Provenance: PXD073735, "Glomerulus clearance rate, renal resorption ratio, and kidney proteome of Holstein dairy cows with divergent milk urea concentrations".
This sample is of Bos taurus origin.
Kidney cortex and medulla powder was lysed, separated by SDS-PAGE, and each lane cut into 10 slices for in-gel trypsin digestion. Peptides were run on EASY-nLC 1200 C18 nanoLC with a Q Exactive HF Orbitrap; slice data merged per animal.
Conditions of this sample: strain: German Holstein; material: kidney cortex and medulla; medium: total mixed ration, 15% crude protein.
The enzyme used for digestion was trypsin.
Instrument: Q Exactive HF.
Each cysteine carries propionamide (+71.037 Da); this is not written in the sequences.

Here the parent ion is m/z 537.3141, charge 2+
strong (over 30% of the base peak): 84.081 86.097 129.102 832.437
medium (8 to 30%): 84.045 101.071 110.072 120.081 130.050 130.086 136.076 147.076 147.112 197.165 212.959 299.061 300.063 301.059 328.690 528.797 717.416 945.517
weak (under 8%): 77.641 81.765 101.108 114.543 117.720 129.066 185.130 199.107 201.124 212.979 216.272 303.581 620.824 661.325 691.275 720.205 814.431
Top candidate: KIDTEVAGLK (very high)
Modified residues: none | Elemental formula: C47H84N12O16 | Intensity explained: 60% | Bond coverage: 5 of 9 | Taxon: Bos taurus
Interpreted peaks:
- imm E-18, 84.05
- imm K-17, 84.08
- imm L/I, 86.10
- a1, 101.11
- y1-18, 129.10
- y1-17, 130.09
- y1, 147.11
- p-17^2+, 528.80
- y7, 717.42
- b8, 814.43
- y8, 832.44
- y9, 945.52